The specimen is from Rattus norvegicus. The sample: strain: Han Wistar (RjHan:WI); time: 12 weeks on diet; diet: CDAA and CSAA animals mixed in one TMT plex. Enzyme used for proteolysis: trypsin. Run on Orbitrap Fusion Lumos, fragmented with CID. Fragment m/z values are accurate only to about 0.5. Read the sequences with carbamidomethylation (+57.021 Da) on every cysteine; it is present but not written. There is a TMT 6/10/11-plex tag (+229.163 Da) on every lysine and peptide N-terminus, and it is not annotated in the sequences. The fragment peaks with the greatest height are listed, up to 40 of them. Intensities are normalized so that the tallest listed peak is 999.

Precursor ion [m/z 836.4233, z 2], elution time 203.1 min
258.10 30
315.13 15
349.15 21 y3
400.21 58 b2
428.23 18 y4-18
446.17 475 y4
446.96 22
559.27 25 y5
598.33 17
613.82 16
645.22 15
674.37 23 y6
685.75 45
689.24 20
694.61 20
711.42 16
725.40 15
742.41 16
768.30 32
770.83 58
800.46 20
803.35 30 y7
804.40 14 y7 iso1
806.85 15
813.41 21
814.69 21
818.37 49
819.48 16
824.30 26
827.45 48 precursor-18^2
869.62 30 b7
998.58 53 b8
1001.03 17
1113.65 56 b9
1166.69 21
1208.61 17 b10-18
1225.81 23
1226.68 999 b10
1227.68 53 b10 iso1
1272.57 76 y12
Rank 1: AVPTGDVEDLPCGL, probability 99%
Elemental formula: C69[13C]4H119N16[15N]O25S
Calculated monoisotopic mass: 1670.8388 Da
Precursor mass error: -4.1 ppm
Explained intensity: 78%
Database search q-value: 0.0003
Source protein: NADPH:adrenodoxin oxidoreductase, mitochondrial (Fdxr, P56522)
Neutral mass: 1670.832 Da
Specificity: one end was not made by the enzyme
Stretches of unproven order: A1-V2, P3-V7, C12-L14